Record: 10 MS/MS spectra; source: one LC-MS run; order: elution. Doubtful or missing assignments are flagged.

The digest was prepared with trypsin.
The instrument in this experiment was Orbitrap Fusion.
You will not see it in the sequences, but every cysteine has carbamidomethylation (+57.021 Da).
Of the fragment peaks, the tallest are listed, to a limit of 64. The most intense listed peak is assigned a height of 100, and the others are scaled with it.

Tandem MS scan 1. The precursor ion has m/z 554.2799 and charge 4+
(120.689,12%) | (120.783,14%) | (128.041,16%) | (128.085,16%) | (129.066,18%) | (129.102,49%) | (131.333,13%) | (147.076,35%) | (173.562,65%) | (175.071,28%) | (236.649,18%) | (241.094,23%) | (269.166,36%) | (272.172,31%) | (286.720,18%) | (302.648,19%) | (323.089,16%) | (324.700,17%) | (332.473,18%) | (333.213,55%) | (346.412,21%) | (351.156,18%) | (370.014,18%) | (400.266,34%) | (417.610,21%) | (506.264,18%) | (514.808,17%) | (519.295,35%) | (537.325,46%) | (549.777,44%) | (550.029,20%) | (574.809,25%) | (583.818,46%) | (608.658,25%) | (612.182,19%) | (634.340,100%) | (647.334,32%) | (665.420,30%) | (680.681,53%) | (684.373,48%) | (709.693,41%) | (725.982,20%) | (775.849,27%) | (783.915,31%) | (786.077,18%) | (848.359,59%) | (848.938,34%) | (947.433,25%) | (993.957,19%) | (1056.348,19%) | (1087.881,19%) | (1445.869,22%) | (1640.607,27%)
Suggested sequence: no reliable match
Neutral mass: 2213.090 Da

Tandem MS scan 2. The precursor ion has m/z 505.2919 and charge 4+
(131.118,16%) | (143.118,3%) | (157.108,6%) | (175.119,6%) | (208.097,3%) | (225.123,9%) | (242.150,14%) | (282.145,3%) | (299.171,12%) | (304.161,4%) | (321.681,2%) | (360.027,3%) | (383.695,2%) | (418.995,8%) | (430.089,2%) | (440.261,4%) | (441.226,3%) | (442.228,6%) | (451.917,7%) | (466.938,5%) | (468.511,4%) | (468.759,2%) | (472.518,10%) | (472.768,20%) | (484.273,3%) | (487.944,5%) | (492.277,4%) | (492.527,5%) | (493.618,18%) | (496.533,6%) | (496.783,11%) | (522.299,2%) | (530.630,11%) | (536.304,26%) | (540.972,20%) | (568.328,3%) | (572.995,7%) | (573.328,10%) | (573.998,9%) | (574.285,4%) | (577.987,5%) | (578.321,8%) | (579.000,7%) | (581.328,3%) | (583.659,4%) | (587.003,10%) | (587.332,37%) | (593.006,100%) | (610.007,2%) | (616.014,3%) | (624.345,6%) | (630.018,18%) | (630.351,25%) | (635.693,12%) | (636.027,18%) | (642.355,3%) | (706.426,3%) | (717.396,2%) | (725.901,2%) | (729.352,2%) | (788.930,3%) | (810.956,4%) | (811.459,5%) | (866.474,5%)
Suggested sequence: unknown
Neutral mass: 2017.138 Da

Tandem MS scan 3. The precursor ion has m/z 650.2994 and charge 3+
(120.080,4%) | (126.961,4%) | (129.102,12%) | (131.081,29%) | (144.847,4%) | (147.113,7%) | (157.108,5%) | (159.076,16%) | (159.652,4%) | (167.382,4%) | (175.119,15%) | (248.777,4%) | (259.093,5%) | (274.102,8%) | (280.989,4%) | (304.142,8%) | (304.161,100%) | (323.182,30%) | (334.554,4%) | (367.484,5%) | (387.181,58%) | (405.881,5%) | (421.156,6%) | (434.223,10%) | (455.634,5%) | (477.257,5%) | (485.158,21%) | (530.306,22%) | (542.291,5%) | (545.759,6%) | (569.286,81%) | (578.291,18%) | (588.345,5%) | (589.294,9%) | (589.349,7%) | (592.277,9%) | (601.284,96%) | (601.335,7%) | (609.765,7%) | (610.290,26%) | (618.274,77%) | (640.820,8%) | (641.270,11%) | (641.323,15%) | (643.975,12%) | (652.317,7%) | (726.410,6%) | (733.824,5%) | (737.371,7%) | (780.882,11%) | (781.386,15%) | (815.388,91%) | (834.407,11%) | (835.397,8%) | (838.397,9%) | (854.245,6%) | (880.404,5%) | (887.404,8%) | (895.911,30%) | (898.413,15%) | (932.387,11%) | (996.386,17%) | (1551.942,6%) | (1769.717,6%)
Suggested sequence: SADDSGINVSRNPSDASEK
Reliability: 90%
Molecular formula: C76H125N25O35 | Intensity explained: 23% | Neutral mass: 1947.876 Da | Stretches of unproven order: S1-A2, G6-I7, N8-V9, S10-D15, A16-E18
Interpreted peaks: y1-H2O+ (129.102), a2+ (131.081), y1+ (147.113), b2+ (159.076), b3+ (274.102), y4+ (434.223), y10++ (545.759), y6-H2O+ (618.274), y12++ (652.317), y14++ (737.371), y15++ (780.882), y15++ 13C (781.386), y16++ (838.397), y17-NH3++ (887.404), y17++ (895.911)

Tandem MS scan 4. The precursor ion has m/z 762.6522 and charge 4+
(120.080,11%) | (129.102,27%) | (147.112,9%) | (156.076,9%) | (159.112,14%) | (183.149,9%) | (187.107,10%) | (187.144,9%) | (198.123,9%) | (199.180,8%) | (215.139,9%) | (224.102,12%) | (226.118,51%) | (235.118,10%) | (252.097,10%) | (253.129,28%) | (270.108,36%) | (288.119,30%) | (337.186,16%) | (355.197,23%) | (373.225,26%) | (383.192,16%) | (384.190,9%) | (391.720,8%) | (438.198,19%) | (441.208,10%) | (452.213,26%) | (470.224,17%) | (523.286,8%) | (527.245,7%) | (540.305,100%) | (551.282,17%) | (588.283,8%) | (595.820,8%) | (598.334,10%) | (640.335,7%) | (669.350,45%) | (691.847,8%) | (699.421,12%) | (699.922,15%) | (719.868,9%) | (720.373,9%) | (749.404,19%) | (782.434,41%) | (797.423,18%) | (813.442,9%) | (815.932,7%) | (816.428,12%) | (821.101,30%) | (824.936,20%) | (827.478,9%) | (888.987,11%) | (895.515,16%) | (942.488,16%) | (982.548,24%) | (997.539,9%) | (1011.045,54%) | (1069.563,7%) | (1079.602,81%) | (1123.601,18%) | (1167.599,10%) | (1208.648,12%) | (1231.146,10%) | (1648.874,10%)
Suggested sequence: unidentified
Neutral mass: 3046.580 Da

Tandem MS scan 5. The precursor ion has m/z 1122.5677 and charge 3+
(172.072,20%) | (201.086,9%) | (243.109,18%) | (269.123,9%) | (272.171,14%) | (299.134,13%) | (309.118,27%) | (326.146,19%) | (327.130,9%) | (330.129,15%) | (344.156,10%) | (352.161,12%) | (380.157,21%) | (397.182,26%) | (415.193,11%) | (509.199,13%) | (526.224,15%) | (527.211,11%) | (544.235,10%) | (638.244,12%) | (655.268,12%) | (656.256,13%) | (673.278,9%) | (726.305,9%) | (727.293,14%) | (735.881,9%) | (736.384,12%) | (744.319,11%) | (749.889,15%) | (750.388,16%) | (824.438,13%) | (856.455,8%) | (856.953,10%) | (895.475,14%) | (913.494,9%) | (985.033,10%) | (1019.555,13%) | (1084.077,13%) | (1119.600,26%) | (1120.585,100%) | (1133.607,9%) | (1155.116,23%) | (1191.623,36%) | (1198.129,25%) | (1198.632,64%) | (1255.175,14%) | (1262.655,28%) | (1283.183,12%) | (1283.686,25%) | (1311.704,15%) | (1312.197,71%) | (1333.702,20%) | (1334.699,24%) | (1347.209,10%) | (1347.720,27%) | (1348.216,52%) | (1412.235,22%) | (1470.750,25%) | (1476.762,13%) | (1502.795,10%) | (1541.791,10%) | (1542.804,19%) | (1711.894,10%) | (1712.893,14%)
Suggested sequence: not identified
Neutral mass: 3364.681 Da

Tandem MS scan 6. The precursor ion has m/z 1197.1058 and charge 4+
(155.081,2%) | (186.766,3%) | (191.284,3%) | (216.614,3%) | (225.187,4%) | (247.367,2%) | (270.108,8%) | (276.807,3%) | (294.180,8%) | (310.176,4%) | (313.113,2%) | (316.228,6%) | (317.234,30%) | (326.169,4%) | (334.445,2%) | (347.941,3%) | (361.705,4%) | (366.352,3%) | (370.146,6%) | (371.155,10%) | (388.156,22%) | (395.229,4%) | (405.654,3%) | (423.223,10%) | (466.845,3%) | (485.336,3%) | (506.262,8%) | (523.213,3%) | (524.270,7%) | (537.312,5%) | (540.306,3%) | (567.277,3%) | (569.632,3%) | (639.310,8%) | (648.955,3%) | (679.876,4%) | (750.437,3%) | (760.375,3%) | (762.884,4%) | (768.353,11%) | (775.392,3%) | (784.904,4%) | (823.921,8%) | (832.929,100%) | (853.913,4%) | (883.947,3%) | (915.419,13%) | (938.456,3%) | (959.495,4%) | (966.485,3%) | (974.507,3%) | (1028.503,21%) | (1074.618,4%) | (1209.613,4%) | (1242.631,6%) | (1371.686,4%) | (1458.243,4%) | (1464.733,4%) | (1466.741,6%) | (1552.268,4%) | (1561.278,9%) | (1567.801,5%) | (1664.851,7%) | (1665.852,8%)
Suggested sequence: unidentified
Neutral mass: 4784.394 Da

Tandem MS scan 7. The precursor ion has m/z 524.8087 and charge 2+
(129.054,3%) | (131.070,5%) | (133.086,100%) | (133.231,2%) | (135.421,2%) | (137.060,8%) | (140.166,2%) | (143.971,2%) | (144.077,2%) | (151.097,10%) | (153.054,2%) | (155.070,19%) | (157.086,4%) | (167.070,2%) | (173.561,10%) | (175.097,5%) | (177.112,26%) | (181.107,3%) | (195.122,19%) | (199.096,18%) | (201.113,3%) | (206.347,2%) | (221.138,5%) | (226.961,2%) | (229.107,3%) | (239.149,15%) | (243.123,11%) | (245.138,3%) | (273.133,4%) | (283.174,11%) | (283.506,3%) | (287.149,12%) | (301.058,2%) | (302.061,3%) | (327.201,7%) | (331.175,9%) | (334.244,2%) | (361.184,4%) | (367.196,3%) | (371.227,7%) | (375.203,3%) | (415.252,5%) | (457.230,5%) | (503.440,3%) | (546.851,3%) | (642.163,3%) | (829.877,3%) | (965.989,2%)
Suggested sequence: unassigned
Neutral mass: 1047.603 Da

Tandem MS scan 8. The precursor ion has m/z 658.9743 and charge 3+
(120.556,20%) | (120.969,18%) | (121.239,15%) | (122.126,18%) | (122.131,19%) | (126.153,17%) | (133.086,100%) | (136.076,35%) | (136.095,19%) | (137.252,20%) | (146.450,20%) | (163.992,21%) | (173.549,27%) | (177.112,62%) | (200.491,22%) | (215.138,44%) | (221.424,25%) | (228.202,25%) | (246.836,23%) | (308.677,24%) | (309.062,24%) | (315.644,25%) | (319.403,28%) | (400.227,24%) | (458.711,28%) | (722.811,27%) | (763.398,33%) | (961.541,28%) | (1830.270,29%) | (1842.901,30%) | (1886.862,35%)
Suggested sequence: no confident match
Neutral mass: 1973.901 Da

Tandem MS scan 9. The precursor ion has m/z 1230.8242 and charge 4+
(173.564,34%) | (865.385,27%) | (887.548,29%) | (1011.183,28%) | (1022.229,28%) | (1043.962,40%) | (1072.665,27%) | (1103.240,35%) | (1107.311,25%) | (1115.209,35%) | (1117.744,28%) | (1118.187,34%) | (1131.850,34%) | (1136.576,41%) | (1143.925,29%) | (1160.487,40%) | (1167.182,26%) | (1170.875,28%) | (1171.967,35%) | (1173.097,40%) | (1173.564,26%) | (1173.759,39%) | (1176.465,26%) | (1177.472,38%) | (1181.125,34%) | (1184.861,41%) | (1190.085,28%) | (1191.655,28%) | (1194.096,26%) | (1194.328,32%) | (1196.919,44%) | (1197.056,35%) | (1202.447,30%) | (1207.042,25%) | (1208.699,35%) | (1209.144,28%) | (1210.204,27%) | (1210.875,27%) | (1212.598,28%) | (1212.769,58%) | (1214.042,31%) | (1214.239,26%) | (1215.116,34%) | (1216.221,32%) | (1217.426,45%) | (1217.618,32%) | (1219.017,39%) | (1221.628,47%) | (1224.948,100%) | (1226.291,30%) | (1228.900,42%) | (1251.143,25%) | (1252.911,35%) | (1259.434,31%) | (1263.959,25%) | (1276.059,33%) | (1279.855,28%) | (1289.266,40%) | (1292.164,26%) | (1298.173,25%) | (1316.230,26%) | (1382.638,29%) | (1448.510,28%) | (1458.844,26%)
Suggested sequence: unknown
Neutral mass: 4919.268 Da

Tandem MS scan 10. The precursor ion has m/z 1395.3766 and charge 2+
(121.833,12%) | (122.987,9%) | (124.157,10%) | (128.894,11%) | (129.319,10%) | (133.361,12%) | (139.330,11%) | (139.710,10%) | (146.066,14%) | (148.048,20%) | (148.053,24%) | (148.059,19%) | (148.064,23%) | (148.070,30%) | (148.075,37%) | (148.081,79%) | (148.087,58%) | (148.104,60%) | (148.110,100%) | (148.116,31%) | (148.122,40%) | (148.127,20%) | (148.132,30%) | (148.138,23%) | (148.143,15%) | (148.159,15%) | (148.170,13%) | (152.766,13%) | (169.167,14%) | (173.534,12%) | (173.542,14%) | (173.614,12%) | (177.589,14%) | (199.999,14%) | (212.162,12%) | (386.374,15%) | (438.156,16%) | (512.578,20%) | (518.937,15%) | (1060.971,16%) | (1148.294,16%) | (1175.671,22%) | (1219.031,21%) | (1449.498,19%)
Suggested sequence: no peptide assigned
Neutral mass: 2788.739 Da